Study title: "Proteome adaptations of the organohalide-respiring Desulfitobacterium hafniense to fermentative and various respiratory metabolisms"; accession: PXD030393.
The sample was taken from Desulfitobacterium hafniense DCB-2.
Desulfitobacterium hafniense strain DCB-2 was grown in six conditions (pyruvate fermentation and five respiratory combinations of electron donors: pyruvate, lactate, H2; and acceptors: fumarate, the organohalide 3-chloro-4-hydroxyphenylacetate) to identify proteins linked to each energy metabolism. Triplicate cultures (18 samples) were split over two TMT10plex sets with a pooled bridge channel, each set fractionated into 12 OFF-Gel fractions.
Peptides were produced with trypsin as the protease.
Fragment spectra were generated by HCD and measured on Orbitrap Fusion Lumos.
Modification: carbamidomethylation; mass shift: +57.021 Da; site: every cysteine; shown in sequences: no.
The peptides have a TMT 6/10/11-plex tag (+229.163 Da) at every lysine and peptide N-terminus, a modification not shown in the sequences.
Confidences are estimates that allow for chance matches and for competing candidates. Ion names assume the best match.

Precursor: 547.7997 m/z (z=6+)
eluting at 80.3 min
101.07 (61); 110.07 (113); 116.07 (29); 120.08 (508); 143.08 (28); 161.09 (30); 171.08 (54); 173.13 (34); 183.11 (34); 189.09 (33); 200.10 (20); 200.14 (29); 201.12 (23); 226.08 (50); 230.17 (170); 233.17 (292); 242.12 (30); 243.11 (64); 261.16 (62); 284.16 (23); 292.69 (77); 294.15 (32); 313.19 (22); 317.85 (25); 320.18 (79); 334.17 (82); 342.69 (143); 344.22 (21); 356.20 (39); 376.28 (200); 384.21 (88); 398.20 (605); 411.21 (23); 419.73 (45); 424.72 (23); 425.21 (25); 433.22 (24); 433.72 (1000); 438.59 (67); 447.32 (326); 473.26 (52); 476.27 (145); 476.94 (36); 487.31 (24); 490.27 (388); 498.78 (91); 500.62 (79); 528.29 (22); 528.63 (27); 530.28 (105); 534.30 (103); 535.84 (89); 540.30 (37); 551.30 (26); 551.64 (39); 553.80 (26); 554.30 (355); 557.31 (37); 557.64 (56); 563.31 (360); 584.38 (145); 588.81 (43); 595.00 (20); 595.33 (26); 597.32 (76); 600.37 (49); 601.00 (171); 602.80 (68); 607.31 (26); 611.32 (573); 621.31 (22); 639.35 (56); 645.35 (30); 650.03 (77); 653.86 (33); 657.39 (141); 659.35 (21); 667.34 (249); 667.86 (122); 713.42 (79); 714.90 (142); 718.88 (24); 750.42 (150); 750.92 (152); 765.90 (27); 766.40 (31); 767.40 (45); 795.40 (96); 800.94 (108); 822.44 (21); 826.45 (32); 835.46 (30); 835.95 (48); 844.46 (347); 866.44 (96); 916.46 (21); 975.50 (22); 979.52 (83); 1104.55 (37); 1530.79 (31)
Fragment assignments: 101.07 -> immonium Q, 110.07 -> immonium H, 120.08 -> immonium F, 161.09 -> int(ST-CO), 171.08 -> int(ST-H2O), 173.13 -> int(IS-CO), 183.11 -> int(IS-H2O), 189.09 -> int(ST), 200.10 -> int(QA), 201.12 -> int(IS), 230.17 -> cleaved tag, 233.17 -> int(IF-CO), 243.11 -> int(QN), 261.16 -> int(IF), 292.69 -> y3++, 313.19 -> int(QAI), 334.17 -> b4++, 344.22 -> b1, 356.20 -> int(IQN), 376.28 -> y1, 398.20 -> b5++, 424.72 -> b6-H2O++, 425.21 -> b6-NH3++, 433.72 -> b6++, 438.59 -> y7+++, 447.32 -> y2, 473.26 -> b2, 476.94 -> y8+++, 487.31 -> int(EK), 490.27 -> b7++, 500.62 -> y9+++, 530.28 -> b3, 534.30 -> y10+++, 535.84 -> y5++, 554.30 -> b8++, 563.31 -> y11+++, 584.38 -> y3, 600.37 -> y6++, 601.00 -> y12+++, 602.80 -> b9-NH3++, 611.32 -> b9++, 639.35 -> a4, 650.03 -> y13+++, 657.39 -> y7++, 659.35 -> b10-NH3++, 667.34 -> b4, 667.86 -> b10++, 713.42 -> y4, 714.90 -> y8++, 750.42 -> y9++, 750.92 -> y9++ 13C, 767.40 -> a5, 795.40 -> b5, 800.94 -> y10++, 835.46 -> y11-H2O++, 835.95 -> y11-NH3++, 844.46 -> y11++, 866.44 -> b6, 979.52 -> b7
Peptide: NEGHQAIQNIFISTADNEKEHAK, almost certain, 99%
PTMs: only the fixed ones
Error: +4.2 ppm
Cleavages seen: 22 of 22
Protein: Rubrerythrin (Dhaf_0382, B8G1S6)
Protein positions: 35-57